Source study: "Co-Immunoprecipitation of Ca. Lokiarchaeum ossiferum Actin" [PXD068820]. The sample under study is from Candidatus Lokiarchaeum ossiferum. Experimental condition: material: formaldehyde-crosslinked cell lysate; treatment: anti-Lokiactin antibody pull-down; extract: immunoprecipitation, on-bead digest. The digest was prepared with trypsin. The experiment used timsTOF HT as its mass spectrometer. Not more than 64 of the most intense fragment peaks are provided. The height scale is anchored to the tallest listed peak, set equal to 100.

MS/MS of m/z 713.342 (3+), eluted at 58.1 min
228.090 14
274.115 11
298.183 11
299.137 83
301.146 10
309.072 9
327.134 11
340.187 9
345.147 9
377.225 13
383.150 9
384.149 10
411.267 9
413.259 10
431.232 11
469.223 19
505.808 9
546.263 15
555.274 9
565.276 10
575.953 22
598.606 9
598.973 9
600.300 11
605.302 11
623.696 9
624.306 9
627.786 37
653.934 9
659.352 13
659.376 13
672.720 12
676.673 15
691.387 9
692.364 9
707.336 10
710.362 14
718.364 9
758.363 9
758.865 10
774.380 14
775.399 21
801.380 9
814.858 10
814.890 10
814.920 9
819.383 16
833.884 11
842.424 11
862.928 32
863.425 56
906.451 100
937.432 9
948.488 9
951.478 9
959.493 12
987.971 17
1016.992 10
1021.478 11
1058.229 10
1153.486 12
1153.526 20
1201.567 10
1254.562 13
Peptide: YYSPLLFTSEYDLDFHK (near certain)
Backbone bonds with an ion: 11 of 16
Annotation: {"431.232": "y3+", "546.263": "y4+", "659.352": "y5+", "774.380": "y6+", "937.432": "y7+", "469.223": "y7++", "1153.526": "y9+", "1254.562": "y10+", "627.786": "y10++", "862.928": "y14++", "906.451": "y15++", "987.971": "y16++", "327.134": "b2+", "624.306": "b5+", "1201.567": "b10+", "299.137": "a2+", "707.336": "precursor-H2O+++", "659.376": "int PLLFTS", "863.425": "y14++ iso1"}